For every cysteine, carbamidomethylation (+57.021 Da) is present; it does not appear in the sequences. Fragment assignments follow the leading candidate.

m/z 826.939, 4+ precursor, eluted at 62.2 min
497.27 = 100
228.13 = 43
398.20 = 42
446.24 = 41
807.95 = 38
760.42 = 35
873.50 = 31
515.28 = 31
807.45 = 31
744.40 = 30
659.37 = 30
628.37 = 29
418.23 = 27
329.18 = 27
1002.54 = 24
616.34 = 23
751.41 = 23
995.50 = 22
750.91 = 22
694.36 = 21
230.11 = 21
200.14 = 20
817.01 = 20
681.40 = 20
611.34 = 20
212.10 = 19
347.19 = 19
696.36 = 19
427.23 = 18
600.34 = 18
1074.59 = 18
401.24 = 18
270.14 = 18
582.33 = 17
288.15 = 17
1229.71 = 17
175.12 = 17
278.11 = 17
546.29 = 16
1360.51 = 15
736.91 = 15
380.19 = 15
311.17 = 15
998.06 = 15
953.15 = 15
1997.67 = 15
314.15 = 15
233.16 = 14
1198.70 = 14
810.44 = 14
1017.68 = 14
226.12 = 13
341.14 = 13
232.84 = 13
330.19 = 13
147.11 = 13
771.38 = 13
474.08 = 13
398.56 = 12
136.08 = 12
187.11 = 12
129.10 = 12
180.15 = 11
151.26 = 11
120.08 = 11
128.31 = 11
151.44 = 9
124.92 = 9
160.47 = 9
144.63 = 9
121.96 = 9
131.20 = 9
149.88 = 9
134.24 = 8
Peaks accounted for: y1 (147.11), y3 (347.19), y4 (418.23), y5 (546.29), y6 (659.37), y7 (760.42), y8 (873.50), y9 (1002.54), b3 (278.11), b14²⁺ (694.36), b15²⁺ (750.91), b16²⁺ (807.45), y1-H2O (129.10), y3-H2O (329.18), internal-ATG-H2O (212.10), internal-ATG (230.11), internal-GKPD (398.20), imm Y (136.08), b15²⁺ M+1 (751.41), b16²⁺ M+1 (807.95)
Putative peptide: GGYVLKDSGGKPDIILIATGSEMEITLQAAEK
Match confidence: 0.90
Mods: none | Molecular formula: C145H242N36O49S | Calculated mass: 3303.7272 Da | Backbone bonds with an ion: 12 of 31 | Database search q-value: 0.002 | Protein match: Transketolase 2 (tktB, P33570) | Residues: 538-569 | Taxon: Escherichia coli | Neutral mass: 3303.727 Da | Residues whose order the peaks leave open: G1-Y3, V4-I14, I17-M23, A30-E31

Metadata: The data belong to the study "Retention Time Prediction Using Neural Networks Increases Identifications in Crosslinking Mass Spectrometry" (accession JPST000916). The sample was prepared from Escherichia coli. The sample: material: Fanconi anaemia monoubiquitin ligase complex; extract: SCX fractionation; fraction: SCX 16. The protease used was trypsin. Spectra were acquired on Q Exactive.